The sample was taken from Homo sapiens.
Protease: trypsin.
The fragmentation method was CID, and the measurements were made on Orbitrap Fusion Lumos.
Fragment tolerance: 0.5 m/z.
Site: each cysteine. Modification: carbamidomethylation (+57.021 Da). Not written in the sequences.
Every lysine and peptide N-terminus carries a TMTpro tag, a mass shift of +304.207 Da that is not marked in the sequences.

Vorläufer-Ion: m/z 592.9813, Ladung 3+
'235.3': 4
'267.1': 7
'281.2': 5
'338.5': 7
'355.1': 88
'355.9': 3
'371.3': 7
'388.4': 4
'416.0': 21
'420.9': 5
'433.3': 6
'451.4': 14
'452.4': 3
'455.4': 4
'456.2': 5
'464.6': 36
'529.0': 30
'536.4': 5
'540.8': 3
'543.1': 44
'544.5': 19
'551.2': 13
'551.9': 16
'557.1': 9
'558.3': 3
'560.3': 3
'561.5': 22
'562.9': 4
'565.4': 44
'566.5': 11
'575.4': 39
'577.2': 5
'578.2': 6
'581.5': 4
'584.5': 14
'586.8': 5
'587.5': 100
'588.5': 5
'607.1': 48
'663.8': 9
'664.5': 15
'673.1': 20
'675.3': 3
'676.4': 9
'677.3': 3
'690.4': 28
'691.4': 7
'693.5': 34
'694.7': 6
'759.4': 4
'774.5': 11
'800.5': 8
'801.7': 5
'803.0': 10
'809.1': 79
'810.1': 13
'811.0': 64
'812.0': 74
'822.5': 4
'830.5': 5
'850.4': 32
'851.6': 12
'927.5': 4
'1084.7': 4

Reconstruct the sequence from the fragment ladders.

At charge 3+, a precursor m/z of 592.9813 gives a neutral mass of 1775.922 Da.

Here is the y series, read from the C-terminus and starting from water plus a proton (19.018):
y1 451.4: +432.4 = K(+304.21)
y2 565.4: +114.0 = N
y3 693.5: +128.1 = Q
y4 830.5: +137.0 = H
y5 927.5: +97.0 = P
MH+ minus the last y ion: 849.4 = a mass that would fit K(+304.21) + L/I, after taking off the terminal +304.21

b ions, from the N-terminus, starting at a proton (1.007):
b1 433.3: +432.3 = Q with the terminal +304.21
b ion 561.5: +128.2 = a mass that would fit Q, or A + G
b ion 690.4: +128.9 = E
b ion 850.4: +160.0 = C(+57.02)
b ion 1084.7: +234.3 = a mass that would fit A + Y, or F + S, or H + P, or M(+15.99) + S
The last b ion falls 674.2 short of MH+ minus water, which corresponds to a gap (residues unknown)

Together the steps give Q<128.2>ECPHQNK, with each open stretch written as its mass.

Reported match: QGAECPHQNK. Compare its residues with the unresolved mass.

The gap of 128.2 is GA, calculated 128.059.
Peptide mass: 1775.923 Da (calculated).

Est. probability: 0.99
Fragment annotation:
  416.0 y(4)++
  433.3 b(1)
  451.4 y(1)
  452.4 y(1) isotope
  464.6 y(5)++
  543.1 b(7)++
  544.5 y(6)++
  561.5 b(3)
  565.4 y(2)
  566.5 y(2) isotope
  607.1 b(8)++
  663.8 b(9)++ or y(9)-H2O++
  673.1 y(9)++
  676.4 y(3)-NH3
  677.3 y(3)-NH3 isotope
  690.4 b(4)
  691.4 b(4) isotope
  693.5 y(3)
  694.7 y(3) isotope
  830.5 y(4)
  850.4 b(5)
  851.6 b(5) isotope
  927.5 y(5)
  1084.7 b(7)